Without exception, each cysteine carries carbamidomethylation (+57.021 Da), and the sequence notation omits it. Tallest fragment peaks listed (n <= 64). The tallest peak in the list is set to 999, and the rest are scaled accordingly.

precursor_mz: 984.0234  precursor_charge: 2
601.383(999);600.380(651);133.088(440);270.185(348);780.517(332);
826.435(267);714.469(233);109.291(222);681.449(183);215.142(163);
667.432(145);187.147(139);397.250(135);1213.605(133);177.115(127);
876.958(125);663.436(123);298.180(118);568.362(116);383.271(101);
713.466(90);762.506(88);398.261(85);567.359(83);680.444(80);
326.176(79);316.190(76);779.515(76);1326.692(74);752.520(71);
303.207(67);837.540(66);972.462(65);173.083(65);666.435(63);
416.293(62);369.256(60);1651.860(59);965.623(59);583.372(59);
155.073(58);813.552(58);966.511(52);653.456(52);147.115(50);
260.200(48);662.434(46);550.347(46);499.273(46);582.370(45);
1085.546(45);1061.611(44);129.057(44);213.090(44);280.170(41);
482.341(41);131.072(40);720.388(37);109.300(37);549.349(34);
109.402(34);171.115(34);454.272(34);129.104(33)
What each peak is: y1-H2O at 129.104; y1 at 147.115; a2 at 187.147; b2 at 215.142; y2 at 260.200; b3-H2O at 298.180; b3 at 316.190; y13++ at 720.388; y15++ at 826.435; y16++ at 876.958; y8 at 972.462; y9 at 1085.546; y11 at 1213.605; y12 at 1326.692; y15 at 1651.860
Proposed peptide: TITPDILGALHEDEAMLK
Confidence: 0.99
Formula: C86H143N21O29S
Calculated mass: 1966.0081 Da
Mass error: +12.3 ppm
Cleavages seen: 9 of 17
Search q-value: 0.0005
Protein: Cof-type HAD-IIB family hydrolase (BTBSAS_90003, A0A1D2LPH8)
Residues: 144-161
Observed mass: 1966.032 Da
Peptide ends: one end was not made by the enzyme

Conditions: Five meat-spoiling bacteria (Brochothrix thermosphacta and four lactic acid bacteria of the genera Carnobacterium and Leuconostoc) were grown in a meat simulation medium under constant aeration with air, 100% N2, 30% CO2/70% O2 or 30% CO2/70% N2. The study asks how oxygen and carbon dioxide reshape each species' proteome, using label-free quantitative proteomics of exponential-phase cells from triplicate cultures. Cleaved with trypsin. Recorded with HCD fragmentation (instrument: Q Exactive HF-X).